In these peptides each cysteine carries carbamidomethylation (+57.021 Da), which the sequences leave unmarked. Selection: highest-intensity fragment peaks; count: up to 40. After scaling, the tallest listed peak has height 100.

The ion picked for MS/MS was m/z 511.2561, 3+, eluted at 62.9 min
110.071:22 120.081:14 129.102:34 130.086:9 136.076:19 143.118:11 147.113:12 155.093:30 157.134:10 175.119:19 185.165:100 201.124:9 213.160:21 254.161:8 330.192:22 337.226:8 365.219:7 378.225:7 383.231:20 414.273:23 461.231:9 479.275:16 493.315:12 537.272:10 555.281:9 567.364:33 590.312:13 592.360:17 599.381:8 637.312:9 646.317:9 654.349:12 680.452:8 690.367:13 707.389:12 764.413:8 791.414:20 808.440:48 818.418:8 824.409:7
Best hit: VASAADAQEVCAAIR - weak
Measured neutral mass: 1530.746 Da
Identified fragments: a2 (143.118) | y1 (175.119) | y5 (590.312) | y7 (818.418)

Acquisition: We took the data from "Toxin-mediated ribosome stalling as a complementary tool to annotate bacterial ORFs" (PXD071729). This sample is of Mycobacterium tuberculosis H37Rv origin. Proteolysis was carried out with trypsin. Instrument = Orbitrap Eclipse.